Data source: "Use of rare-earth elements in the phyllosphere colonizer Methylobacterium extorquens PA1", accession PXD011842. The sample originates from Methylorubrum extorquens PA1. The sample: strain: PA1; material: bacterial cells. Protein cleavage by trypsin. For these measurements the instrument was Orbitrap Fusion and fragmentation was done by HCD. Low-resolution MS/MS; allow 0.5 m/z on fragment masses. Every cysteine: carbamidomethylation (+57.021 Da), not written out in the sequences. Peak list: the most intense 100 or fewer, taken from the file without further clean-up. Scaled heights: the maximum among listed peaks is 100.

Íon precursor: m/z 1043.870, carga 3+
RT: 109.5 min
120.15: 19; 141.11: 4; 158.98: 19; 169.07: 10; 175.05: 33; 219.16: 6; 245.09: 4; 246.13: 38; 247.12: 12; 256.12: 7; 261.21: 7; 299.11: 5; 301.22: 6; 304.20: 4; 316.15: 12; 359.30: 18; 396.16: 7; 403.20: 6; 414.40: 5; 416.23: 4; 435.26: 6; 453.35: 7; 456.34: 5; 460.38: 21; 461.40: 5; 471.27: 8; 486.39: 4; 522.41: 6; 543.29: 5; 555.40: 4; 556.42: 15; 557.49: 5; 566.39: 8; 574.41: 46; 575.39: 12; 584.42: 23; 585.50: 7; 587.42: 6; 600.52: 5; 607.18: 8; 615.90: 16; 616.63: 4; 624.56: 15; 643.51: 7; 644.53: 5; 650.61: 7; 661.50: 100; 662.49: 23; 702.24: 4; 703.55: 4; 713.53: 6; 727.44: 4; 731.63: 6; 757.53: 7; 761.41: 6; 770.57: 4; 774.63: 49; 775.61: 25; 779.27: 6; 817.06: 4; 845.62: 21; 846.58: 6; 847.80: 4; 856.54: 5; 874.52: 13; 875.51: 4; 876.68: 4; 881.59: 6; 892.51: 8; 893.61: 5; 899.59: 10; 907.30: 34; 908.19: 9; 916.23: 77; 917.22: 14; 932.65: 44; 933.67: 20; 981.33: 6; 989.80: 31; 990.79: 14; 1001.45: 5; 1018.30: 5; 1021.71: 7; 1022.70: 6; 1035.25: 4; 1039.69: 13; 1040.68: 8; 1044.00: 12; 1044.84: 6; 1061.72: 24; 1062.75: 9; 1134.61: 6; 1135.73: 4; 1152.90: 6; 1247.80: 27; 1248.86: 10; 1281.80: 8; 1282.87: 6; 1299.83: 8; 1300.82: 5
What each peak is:
175.05,y1
246.13,y2
359.30,y3
460.38,y4
574.41,y5
661.50,y6
774.63,y7
845.62,y8
932.65,y9
1061.72,y10
1247.80,y11
624.56,y11++
916.23,y18++
989.80,y19++
304.20,b3
892.51,b9
1039.69,b10
1299.83,b12
1035.25,b20++
556.42,y5-H2O
643.51,y6-H2O
757.53,y7-NH3
907.30,y18-H2O++
874.52,b9-H2O
1021.71,b10-H2O
1281.80,b12-H2O
120.15,F immonium
461.40,y4 isotope
575.39,y5 isotope
662.49,y6 isotope
775.61,y7 isotope
846.58,y8 isotope
875.51,b9-H2O isotope
893.61,b9 isotope
933.67,y9 isotope
1022.70,b10-H2O isotope
1040.68,b10 isotope
1062.75,y10 isotope
1248.86,y11 isotope
1282.87,b12-H2O isotope
1300.82,b12 isotope
Peptide candidates:
  VFGSTEGTIFLFPASGTGIWESALSNTLAR: 99%
Modified residues: none | Molecular formula: C143H217N35O44 | Calculated monoisotopic mass: 3128.5819 Da | Explained intensity: 67% | Cleavages seen: 16 of 29 | Protein's organism: Methylorubrum extorquens | Order not shown by the fragments: V1-G3, S4-I9, P13-I19